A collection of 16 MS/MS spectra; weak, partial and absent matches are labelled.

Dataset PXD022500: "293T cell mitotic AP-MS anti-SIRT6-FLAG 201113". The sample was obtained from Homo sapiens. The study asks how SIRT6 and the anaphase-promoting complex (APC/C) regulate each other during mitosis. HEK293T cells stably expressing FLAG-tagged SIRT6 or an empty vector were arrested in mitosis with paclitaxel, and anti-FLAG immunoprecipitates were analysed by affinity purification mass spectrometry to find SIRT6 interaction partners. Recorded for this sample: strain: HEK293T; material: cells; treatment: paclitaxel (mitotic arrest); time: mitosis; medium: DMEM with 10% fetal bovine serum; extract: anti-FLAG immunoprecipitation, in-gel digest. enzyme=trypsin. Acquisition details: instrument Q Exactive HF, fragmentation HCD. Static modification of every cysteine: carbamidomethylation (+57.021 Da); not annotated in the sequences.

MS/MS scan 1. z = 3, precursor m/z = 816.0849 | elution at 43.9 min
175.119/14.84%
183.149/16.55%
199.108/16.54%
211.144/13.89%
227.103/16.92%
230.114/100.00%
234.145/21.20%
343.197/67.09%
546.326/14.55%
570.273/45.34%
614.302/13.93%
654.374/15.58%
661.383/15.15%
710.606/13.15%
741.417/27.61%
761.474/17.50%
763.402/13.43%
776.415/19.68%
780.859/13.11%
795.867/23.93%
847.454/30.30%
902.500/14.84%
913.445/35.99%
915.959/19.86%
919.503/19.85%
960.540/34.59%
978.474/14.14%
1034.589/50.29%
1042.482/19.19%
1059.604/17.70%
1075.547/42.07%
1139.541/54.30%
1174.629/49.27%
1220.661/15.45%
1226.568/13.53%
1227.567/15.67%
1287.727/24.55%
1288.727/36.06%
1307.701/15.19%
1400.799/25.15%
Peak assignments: y(2) = 234.145, y(5) = 546.326, y(8) = 913.445, y(9) = 1042.482, y(10) = 1139.541, y(10)^2 = 570.273, y(11) = 1226.568, b(6) = 654.374, b(7) = 741.417, b(10) = 1034.589, b(11) = 1220.661, b(12) = 1307.701, y(10)-CH4SO = 1075.547, b(2)-NH3 = 211.144, y(11) isotope = 1227.567
Sequences that fit:
1. KVTPIDSPPVWSPEGYM[+15.9949]ALQSK (0.90)

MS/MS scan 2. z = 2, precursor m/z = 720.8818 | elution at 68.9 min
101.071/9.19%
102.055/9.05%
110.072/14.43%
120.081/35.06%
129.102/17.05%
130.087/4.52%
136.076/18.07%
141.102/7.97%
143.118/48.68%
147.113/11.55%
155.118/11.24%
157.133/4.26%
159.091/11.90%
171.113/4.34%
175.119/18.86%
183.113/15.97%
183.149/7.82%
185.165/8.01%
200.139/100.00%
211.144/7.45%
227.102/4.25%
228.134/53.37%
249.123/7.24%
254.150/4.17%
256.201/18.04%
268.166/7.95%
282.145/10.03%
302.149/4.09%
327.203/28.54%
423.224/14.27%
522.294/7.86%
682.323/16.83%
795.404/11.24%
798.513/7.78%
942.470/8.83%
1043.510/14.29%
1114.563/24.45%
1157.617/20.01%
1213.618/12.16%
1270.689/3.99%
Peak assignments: y(1) = 147.113, y(3) = 423.224, y(4) = 522.294, y(5) = 682.323, y(6) = 795.404, y(7) = 942.470, y(8) = 1043.510, y(9) = 1114.563, y(10) = 1213.618, b(2) = 228.134, b(3) = 327.203, y(1)-H2O = 129.102, y(1)-NH3 = 130.087, a(2) = 200.139, internal VA-CO = 143.118, internal VA = 171.113, internal TF = 249.123, E immonium = 102.055, F immonium = 120.081
Sequences that fit:
1. NLVATFICVFEK (0.99)

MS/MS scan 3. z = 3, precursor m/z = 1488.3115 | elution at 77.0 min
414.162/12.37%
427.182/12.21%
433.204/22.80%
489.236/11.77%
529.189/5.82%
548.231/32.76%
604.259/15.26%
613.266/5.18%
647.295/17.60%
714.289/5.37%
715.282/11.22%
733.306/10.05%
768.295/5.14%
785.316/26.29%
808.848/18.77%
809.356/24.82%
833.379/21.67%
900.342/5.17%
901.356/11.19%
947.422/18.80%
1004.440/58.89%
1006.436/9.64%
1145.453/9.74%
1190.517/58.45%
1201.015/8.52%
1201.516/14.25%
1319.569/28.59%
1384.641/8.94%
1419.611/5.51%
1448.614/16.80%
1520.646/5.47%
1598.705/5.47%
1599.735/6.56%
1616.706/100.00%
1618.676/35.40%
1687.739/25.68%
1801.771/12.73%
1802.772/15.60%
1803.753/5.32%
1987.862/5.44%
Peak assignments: y(3) = 433.204, y(4) = 548.231, y(5) = 647.295, y(6) = 833.379, y(7) = 947.422, y(8) = 1004.440, y(9) = 1190.517, y(10) = 1319.569, y(11) = 1448.614, y(13) = 1616.706, y(13)^2 = 808.848, y(14) = 1687.739, y(15) = 1801.771, y(16) = 1987.862, y(20)^2 = 1201.015, y(13)-H2O = 1598.705, internal DPNS = 414.162, internal PAEE = 427.182, internal PYID = 489.236, internal PYIDD = 604.259, internal PAEEW = 613.266, internal PNSDWN = 714.289, internal PYIDDE = 733.306, y(13)^2 isotope = 809.356, y(20)^2 isotope = 1201.516, y(15) isotope = 1802.772
Sequences that fit:
1. NQPYIDDEWSGLNGLSSADPNSDWNAPAEEWGNWVDEER (0.90)

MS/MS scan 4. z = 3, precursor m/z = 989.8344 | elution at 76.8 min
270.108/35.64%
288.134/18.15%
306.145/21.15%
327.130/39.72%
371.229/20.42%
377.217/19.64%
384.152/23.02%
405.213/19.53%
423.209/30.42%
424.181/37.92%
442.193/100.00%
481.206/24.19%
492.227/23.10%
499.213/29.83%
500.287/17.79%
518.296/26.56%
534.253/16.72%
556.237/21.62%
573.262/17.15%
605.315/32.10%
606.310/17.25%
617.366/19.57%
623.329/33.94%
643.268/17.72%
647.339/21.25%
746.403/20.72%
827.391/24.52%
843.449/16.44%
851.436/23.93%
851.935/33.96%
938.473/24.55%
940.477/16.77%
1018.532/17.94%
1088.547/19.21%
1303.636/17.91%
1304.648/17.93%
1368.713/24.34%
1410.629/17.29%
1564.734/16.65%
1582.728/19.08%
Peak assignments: y(4) = 573.262, y(9) = 1088.547, y(11) = 1303.636, y(15)^2 = 851.436, y(4)-NH3 = 556.237, y(15)^2 isotope = 851.935, y(11) isotope = 1304.648
Sequences that fit:
1. LTDFVEFLWDPLSTSQTTSLITHCR (0.60)
2. another sequence or form (0.40)

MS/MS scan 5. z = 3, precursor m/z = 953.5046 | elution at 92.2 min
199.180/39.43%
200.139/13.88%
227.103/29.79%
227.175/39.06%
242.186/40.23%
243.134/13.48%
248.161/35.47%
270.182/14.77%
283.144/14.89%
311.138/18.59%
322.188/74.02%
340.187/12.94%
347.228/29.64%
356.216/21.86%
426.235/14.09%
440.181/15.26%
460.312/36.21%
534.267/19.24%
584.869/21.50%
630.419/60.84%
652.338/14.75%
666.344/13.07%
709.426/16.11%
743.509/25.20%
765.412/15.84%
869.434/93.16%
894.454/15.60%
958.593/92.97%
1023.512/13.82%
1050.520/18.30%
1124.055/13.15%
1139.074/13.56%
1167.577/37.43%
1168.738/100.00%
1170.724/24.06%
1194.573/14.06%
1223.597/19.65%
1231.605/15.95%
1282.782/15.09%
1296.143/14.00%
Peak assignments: y(2) = 248.161, y(3) = 347.228, y(4) = 460.312, y(6) = 630.419, y(7) = 743.509, y(9) = 958.593, y(11) = 1168.738, y(11)^2 = 584.869, y(12) = 1282.782, b(2) = 227.175, b(3) = 356.216, b(5) = 666.344, b(6) = 765.412, b(7) = 894.454, b(8) = 1023.512, a(2) = 199.180, internal LE = 243.134, internal YF-CO = 283.144, internal YF = 311.138, internal PISQ = 426.235, internal EYF = 440.181
Sequences that fit:
1. LLEYFVEEYFDQNPISQIGIIVTK (0.99)

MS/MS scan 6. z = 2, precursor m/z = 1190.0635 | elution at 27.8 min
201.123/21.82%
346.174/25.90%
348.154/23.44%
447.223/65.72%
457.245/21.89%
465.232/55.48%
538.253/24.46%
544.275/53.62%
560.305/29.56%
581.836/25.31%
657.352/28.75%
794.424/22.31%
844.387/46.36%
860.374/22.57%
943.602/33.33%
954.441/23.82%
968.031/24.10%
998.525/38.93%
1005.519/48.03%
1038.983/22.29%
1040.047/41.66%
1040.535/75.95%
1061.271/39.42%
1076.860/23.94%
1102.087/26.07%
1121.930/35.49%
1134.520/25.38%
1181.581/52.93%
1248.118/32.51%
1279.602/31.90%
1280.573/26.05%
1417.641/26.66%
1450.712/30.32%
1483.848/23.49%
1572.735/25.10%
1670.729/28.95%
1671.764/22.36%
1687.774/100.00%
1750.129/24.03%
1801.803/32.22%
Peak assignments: y(3) = 457.245, y(4) = 544.275, y(5) = 657.352, y(6) = 794.424, y(8) = 1005.519, y(10) = 1279.602, y(14) = 1687.774, y(14)^2 = 844.387, y(15) = 1801.803, b(2) = 201.123, b(4) = 465.232, y(14)-NH3 = 1670.729, b(3)-H2O = 346.174, b(4)-H2O = 447.223, b(5)-H2O = 560.305
Sequences that fit:
1. VTYTINPSSHCNPNHLSYFK (0.99)

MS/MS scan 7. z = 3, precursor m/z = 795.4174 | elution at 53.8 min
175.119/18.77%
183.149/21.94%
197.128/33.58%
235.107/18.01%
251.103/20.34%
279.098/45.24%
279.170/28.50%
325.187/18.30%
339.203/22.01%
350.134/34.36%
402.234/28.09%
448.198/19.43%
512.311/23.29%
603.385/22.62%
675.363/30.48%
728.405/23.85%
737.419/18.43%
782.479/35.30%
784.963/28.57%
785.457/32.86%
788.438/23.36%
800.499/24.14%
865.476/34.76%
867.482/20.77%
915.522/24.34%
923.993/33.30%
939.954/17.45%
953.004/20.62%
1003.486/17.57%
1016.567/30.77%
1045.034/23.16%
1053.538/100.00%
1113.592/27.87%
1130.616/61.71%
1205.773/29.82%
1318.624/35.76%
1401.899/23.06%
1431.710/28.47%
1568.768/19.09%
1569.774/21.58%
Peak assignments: y(2) = 279.170, b(5) = 675.363, b(6) = 788.438, b(12)^2 = 728.405, b(13)^2 = 784.963, b(15)^2 = 923.993, b(18)^2 = 1053.538, b(18)-NH3^2 = 1045.034, internal SDF = 350.134, internal FYH = 448.198
Sequences that fit:
1. KVFYHLTVDRPVIYDGSDFL (0.90)

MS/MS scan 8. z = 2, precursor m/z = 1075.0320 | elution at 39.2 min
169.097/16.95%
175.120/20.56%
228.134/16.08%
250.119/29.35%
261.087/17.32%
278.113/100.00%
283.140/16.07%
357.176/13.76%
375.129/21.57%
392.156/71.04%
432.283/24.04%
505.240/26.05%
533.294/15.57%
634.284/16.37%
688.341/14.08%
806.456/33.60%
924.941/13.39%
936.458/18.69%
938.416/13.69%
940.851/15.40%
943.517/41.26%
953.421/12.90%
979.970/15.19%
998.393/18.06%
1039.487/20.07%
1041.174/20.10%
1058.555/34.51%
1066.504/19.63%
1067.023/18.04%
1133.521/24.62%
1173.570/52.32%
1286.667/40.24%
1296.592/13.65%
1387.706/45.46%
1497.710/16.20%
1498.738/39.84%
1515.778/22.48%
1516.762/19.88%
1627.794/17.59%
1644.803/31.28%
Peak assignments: y(4) = 432.283, y(8) = 806.456, y(9) = 943.517, y(10) = 1058.555, y(11) = 1173.570, y(12) = 1286.667, y(13) = 1387.706, y(14) = 1515.778, y(15) = 1644.803, y(17)^2 = 936.458, b(2) = 278.113, b(3) = 392.156, b(4) = 505.240, b(5) = 634.284, y(14)-NH3 = 1498.738, y(15)-NH3 = 1627.794, b(2)-NH3 = 261.087, b(3)-NH3 = 375.129, a(2) = 250.119, precursor-NH3^2 = 1066.504, internal NL = 228.134, internal NLE = 357.176
Sequences that fit:
1. NYNLEQTLDDHSSSITAIK (0.90)

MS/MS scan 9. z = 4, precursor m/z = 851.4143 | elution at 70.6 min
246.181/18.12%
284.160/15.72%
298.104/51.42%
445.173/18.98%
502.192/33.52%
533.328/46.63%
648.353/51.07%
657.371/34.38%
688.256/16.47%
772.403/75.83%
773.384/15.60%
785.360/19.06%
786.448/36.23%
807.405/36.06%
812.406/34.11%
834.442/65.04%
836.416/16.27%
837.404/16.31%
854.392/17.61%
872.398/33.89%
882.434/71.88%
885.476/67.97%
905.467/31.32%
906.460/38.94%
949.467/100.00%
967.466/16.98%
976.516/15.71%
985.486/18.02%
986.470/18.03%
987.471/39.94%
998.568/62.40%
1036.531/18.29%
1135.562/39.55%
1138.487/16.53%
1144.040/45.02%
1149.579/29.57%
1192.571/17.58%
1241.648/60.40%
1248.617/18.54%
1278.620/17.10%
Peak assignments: y(2) = 246.181, y(5) = 533.328, y(6) = 648.353, y(7) = 834.442, y(8) = 949.467, y(10) = 1149.579, y(11) = 1278.620, y(17)^2 = 986.470, y(20)^2 = 1144.040, y(22)-NH3^2 = 1248.617, b(3)-H2O = 284.160, b(8)-H2O = 785.360, b(9)-H2O = 872.398, b(10)-H2O = 985.486
Sequences that fit:
1. LSTIDESGSILSDISFDKTDESLDWDSSLVK (0.90)

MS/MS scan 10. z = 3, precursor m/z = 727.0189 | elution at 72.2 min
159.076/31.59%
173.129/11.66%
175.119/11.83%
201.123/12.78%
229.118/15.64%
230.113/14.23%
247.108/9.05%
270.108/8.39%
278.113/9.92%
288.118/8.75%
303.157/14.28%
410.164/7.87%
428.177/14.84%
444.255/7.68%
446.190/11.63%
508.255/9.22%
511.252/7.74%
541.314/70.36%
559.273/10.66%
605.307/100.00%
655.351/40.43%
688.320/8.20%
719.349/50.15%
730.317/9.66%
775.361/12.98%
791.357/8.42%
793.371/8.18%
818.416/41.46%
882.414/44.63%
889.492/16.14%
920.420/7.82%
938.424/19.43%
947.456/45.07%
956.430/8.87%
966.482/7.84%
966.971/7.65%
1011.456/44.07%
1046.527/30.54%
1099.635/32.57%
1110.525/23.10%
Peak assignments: y(1) = 175.119, y(4) = 508.255, y(5) = 605.307, y(5)^2 = 303.157, y(6) = 719.349, y(7) = 882.414, y(8) = 1011.456, y(9) = 1110.525, b(2) = 159.076, b(3) = 230.113, b(5) = 446.190, b(6) = 559.273, b(8) = 793.371, b(9) = 956.430, y(4)-CH4SO = 444.255, y(6)-CH4SO = 655.351, y(7)-CH4SO = 818.416, y(8)-CH4SO = 947.456, y(9)-CH4SO = 1046.527, b(5)-H2O = 428.177, b(8)-H2O = 775.361, b(9)-H2O = 938.424, internal DI-CO = 201.123, internal DI = 229.118, internal ATD-H2O = 270.108, internal YN = 278.113, internal ATD = 288.118, internal IFSY = 511.252
Sequences that fit:
1. SAATDIFSYLVEYNPSM[+15.9949]VR (0.99)

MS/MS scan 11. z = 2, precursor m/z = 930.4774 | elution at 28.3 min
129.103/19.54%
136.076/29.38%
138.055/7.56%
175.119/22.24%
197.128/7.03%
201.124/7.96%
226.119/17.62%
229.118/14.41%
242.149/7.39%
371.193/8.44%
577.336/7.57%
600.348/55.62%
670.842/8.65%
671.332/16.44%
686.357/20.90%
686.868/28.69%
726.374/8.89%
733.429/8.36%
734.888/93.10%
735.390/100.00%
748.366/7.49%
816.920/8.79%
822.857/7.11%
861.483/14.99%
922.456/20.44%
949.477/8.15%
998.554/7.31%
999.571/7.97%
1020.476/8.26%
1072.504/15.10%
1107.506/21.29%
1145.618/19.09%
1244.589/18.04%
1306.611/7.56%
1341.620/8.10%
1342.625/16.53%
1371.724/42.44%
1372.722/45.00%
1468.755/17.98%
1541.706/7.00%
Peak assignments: y(5) = 577.336, y(6) = 733.429, y(7) = 861.483, y(8) = 998.554, y(9) = 1145.618, y(11) = 1371.724, y(11)^2 = 686.357, y(12) = 1468.755, y(12)^2 = 734.888, b(2) = 229.118, y(1)-H2O = 129.103, y(12)-NH3^2 = 726.374, a(2) = 201.124, Y immonium = 136.076, y(12)^2 isotope = 735.390, y(11) isotope = 1372.722
Sequences that fit:
1. IDYPPEFHQRPGYLK (0.99)

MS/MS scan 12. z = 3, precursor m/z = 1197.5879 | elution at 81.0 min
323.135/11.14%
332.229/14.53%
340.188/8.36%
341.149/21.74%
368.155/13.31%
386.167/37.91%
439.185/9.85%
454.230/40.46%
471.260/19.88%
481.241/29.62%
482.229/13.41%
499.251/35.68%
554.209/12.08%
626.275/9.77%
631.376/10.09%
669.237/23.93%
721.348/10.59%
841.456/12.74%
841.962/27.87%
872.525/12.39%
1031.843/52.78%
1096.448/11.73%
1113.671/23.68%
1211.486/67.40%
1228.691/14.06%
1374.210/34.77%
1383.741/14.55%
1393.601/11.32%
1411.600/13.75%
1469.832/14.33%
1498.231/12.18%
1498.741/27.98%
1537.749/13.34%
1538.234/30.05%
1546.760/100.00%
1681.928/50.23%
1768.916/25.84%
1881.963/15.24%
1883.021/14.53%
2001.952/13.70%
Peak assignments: y(3) = 332.229, y(6) = 631.376, y(8) = 872.525, y(10) = 1113.671, y(11) = 1228.691, y(13) = 1469.832, y(15) = 1681.928, y(15)^2 = 841.456, y(26)^2 = 1498.231, y(27)^2 = 1546.760, b(4) = 386.167, b(5) = 499.251, y(27)-H2O^2 = 1537.749, y(27)-NH3^2 = 1538.234, b(4)-H2O = 368.155, b(5)-H2O = 481.241, b(5)-NH3 = 482.229, a(5) = 471.260, internal PPED = 439.185, internal PDQL = 454.230, internal PPEDD = 554.209, internal PPEDDD = 669.237, y(26)^2 isotope = 1498.741
Sequences that fit:
1. EAANLPPEDDDQWLDLSPDQLDQLLQEAVGKK (0.90)

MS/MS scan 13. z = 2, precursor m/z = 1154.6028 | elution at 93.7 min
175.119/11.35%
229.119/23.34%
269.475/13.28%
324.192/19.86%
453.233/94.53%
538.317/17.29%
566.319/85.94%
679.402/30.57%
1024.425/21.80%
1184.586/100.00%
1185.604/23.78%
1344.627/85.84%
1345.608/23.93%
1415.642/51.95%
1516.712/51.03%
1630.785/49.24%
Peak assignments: y(1) = 175.119, y(10) = 1184.586, y(11) = 1344.627, y(12) = 1415.642, y(13) = 1516.712, b(3) = 324.192, b(4) = 453.233, b(5) = 566.319, b(6) = 679.402, internal VE = 229.119
Sequences that fit:
1. [-17.0265]-QLVEIILTACPQDLIQAEDR (0.90)

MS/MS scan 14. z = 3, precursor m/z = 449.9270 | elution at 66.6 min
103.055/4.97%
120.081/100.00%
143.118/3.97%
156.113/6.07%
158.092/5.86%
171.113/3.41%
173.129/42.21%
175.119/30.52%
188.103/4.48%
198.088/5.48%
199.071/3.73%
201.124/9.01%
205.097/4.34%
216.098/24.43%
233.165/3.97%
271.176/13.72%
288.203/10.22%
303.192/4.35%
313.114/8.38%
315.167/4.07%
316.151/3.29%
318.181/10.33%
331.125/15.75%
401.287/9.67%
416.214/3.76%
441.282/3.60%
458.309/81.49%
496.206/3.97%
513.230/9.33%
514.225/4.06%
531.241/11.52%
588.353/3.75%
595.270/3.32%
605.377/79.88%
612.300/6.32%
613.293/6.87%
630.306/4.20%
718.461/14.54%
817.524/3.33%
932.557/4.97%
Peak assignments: y(1) = 175.119, y(2) = 288.203, y(3) = 401.287, y(4) = 458.309, y(5) = 605.377, y(5)^2 = 303.192, y(6) = 718.461, y(7) = 817.524, y(8) = 932.557, b(2) = 201.124, b(3) = 315.167, b(4) = 416.214, b(5) = 531.241, b(6) = 630.306, y(1)-NH3 = 158.092, y(2)-NH3 = 271.176, y(4)-NH3 = 441.282, y(5)-NH3 = 588.353, b(5)-H2O = 513.230, b(6)-H2O = 612.300, a(2) = 173.129, internal GL-CO = 143.118, internal GL = 171.113, internal NT-CO = 188.103, internal NT-H2O = 198.088, internal FG = 205.097, internal NT = 216.098, internal NTD-H2O = 313.114, internal TDV = 316.151, internal LFG = 318.181, internal NTD = 331.125, F immonium = 120.081
Sequences that fit:
1. SLNTDVLFGLLR (0.99)

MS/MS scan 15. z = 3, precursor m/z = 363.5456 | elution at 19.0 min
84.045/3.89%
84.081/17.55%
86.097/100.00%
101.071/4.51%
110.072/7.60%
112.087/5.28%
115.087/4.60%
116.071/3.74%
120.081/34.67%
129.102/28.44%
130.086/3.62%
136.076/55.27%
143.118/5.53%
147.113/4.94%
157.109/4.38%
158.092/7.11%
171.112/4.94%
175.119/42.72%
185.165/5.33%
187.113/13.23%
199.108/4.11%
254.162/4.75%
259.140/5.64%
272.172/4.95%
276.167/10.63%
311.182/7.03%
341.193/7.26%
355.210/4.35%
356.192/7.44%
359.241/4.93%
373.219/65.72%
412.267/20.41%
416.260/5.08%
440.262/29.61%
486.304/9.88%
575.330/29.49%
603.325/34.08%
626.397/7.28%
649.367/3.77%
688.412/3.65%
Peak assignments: y(1) = 175.119, y(2) = 276.167, y(3) = 373.219, y(3)^2 = 187.113, y(4) = 486.304, y(5) = 649.367, b(2) = 254.162, b(3) = 341.193, b(4) = 440.262, b(5) = 603.325, y(1)-H2O = 157.109, y(1)-NH3 = 158.092, y(2)-NH3 = 259.140, y(3)-H2O = 355.210, y(3)-NH3 = 356.192, a(4) = 412.267, a(5) = 575.330, internal PT-CO = 171.112, internal PT = 199.108, L/I immonium = 86.097, R-NH3 immonium = 112.087, Y immonium = 136.076
Sequences that fit:
1. RPSVYLPTR (0.99)

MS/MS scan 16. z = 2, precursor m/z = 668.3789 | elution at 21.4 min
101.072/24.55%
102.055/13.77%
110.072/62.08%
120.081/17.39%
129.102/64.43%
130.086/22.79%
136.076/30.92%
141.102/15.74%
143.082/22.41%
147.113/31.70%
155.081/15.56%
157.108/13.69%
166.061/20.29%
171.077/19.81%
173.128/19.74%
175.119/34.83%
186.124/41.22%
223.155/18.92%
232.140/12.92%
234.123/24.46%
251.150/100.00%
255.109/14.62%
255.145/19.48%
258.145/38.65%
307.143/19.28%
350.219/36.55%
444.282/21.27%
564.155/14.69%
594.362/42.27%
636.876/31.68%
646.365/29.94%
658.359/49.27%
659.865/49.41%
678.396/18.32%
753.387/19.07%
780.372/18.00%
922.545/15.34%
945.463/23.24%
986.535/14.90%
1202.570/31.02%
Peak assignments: y(1) = 147.113, y(6) = 658.359, y(9) = 986.535, b(2) = 251.150, b(3) = 350.219, b(6) = 678.396, y(1)-H2O = 129.102, y(1)-NH3 = 130.086, y(6)-CH4SO = 594.362, a(2) = 223.155, precursor-NH3^2 = 659.865, Q immonium = 101.072, H immonium = 110.072
Sequences that fit:
1. LHVSQIPPM[+15.9949]AVK (0.90)